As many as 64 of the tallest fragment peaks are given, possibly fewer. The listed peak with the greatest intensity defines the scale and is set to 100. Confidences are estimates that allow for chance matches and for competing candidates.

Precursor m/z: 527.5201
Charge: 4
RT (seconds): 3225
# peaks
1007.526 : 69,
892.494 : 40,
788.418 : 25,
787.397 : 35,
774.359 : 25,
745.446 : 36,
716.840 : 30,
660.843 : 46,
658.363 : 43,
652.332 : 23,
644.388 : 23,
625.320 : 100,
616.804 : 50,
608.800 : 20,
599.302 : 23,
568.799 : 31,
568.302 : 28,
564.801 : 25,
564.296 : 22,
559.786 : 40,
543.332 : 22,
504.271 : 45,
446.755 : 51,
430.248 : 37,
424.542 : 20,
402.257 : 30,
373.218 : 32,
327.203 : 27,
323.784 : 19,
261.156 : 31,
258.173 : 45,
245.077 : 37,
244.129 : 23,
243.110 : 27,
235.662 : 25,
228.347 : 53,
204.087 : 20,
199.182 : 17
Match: MKGLIDEANQDFTNRINK
Estimated confidence: 99%
Formula: C89H147N27O30S
Calculated mass: 2106.0528 Da
Precursor mass error: -0.7 ppm
Intensity explained: 74%
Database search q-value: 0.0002
Organism: Mus musculus
Precursor neutral mass: 2106.051 Da
Order not fixed by the main ion series: M1-L4, N14-I16, N17-K18
Assigned peaks: y10++ at 625.320, y8+ at 1007.526, y7++ at 446.755, y10-NH3++ at 616.804, y11++ at 660.843, y8++ at 504.271, b6+ at 658.363, y7+ at 892.494, y9-NH3++ at 559.786, internal DE at 245.077, b4+ at 430.248, y6+ at 745.446, b7+ at 787.397, y6++ at 373.218, y2+ at 261.156, y9++ iso1 at 568.799, y12-NH3++ at 716.840, a4+ at 402.257, y9++ at 568.302, internal NQ at 243.110, y13-NH3++ at 774.359, y5+ at 644.388, y2-NH3+ at 244.129, y11-NH3++ at 652.332, b5+ at 543.332

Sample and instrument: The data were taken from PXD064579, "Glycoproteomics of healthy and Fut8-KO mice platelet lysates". The material is from Mus musculus. The sample: material: platelet lysate; extract: HILIC glycopeptide enrichment of tryptic peptides. Peptides were generated by digestion with trypsin. MS instrument: Orbitrap Exploris 480 | fragmentation: HCD.